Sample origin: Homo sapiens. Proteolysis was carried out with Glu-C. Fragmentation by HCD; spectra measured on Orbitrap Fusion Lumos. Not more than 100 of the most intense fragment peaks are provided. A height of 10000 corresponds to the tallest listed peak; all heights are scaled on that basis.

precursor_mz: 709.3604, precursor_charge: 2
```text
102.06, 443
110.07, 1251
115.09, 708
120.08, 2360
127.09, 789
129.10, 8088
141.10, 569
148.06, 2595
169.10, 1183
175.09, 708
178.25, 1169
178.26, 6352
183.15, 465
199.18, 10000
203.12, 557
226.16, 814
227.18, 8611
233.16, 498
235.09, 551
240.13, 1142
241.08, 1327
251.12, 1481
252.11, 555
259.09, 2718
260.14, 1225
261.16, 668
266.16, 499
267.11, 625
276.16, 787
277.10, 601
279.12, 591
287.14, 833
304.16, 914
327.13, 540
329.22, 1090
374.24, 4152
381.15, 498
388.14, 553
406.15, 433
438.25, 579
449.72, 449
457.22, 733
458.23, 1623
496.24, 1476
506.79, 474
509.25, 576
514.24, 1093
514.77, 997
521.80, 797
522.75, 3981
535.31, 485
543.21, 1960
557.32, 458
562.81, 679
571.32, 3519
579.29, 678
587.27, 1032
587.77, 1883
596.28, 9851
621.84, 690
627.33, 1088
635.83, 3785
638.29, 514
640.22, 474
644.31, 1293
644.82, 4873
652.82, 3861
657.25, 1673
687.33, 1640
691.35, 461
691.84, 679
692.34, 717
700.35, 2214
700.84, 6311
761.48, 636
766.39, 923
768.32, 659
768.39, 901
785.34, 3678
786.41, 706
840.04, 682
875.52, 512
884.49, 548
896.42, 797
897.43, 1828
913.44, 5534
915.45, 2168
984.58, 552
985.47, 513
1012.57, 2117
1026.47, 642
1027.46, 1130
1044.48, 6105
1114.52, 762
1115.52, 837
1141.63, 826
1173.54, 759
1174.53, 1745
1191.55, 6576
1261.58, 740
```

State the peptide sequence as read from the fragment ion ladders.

Charge 2+ and m/z 709.3604 put the neutral mass of the precursor at 1416.706 Da.

y ions read from the C-terminal end; the starting point is water plus a proton (19.018):
y1 148.06: +129.04 = E
y2 277.10: +129.04 = E
y3 406.15: +129.05 = E
y4 543.21: +137.06 = H
y5 657.25: +114.04 = N
y6 785.34: +128.09 = K
y7 913.44: +128.10 = K
y8 1044.48: +131.04 = M
y9 1191.55: +147.07 = F
The whole peptide (MH+) lies 226.16 above the last y ion, matching possibly L/I + L/I

b ladder, starting at 1.007 for a proton, read from the N-terminus:
b2 227.18: +226.17 = possibly L/I + L/I
b3 374.24: +147.06 = F
b 761.48: +387.24 = a gap that this step does not resolve
b 875.52: +114.04 = N
b 1012.57: +137.05 = H
b 1141.63: +129.06 = E
MH+ less water exceeds the last b ion by 258.07, corresponding to possibly E + E

Sequence with mass gaps: [226.17 Da]FMKKNHEEE.

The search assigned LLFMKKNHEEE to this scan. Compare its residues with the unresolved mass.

226.17 = LL (calculated 226.168)
The peptide's calculated mass is 1416.707 Da.

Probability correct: 99%
Fragment assignments:
- 148.06: y1
- 277.10: y2
- 406.15: y3
- 543.21: y4
- 657.25: y5
- 785.34: y6
- 913.44: y7
- 457.22: y7++
- 1044.48: y8
- 522.75: y8++
- 1191.55: y9
- 596.28: y9++
- 652.82: y10++
- 227.18: b2
- 374.24: b3
- 761.48: b6
- 875.52: b7
- 1012.57: b8
- 506.79: b8++
- 1141.63: b9
- 571.32: b9++
- 635.83: b10++
- 259.09: y2-H2O
- 388.14: y3-H2O
- 640.22: y5-NH3
- 768.32: y6-NH3
- 896.42: y7-NH3
- 1026.47: y8-H2O
- 1027.46: y8-NH3
- 1173.54: y9-H2O
- 1174.53: y9-NH3
- 587.27: y9-H2O++
- 587.77: y9-NH3++
- 644.31: y10-NH3++
- 562.81: b9-NH3++
- 627.33: b10-NH3++
- 199.18: a2
- 984.58: a8
- 233.16: LF-CO internal
- 251.12: FM-CO internal
- 252.11: NH internal
- 260.14: MK internal
- 261.16: LF internal
- 267.11: HE internal
- 279.12: FM internal
- 381.15: NHE internal
- 509.25: KNHE internal
- 535.31: FMKK internal
- 102.06: Imm-E
- 110.07: Imm-H
- 120.08: Imm-F